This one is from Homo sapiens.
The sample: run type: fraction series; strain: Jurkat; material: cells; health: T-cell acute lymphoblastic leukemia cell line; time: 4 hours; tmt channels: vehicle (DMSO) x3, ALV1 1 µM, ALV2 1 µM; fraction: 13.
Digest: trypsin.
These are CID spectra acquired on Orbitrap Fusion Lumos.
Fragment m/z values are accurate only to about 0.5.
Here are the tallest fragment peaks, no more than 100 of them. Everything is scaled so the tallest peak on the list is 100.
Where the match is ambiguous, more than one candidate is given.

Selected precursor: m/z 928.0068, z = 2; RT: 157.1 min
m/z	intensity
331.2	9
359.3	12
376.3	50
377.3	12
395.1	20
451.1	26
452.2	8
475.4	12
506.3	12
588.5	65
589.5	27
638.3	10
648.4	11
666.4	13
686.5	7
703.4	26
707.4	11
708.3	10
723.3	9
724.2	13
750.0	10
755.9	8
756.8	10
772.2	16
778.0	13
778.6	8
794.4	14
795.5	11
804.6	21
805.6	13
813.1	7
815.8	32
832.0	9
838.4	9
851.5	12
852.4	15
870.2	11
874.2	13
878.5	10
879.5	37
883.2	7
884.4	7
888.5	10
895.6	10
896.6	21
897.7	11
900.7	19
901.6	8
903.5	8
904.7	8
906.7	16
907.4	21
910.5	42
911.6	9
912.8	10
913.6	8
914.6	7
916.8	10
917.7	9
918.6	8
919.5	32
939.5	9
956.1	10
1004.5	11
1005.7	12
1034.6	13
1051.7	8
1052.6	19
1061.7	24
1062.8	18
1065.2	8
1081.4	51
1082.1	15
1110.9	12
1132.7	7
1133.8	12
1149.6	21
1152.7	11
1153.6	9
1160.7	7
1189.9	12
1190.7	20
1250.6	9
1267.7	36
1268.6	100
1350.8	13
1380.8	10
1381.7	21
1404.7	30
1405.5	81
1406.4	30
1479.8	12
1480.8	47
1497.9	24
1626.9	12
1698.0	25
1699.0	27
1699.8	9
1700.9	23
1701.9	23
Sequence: [TMT6plex]-EFC[Carbamidomethyl]GAGSITDLVK[TMT6plex] (99%)
Molecular formula: C76[13C]8H137N17[15N]2O25S
Monoisotopic mass: 1853.9963 Da
Precursor error: +1.5 ppm
Intensity explained: 27%
Cleavages seen: 11 of 12
Protein match: Mitogen-activated protein kinase kinase kinase kinase 4 (MAP4K4, O95819)
Peptide ends: one end was not made by the enzyme
Residues whose order the peaks leave open: S7-I8
Annotation: a1+ at 331.2, b1+ at 359.3, y1+ at 376.3, y1+ M+1 at 377.3, y2+ at 475.4, b2+ at 506.3, y3+ at 588.5, y3+ M+1 at 589.5, a3+ at 638.3, b3-H2O+ at 648.4, b3+ at 666.4, y4-NH3+ at 686.5, y4+ at 703.4, b4+ at 723.3, b5+ at 794.4, y5+ at 804.6, y5+ M+1 at 805.6, b6+ at 851.5, b8+ at 1051.7, y8+ at 1061.7, y8+ M+1 at 1062.8, y9+ at 1132.7, b9+ at 1152.7, b9+ M+1 at 1153.6, b10+ at 1267.7, b11+ at 1380.8, b12+ at 1479.8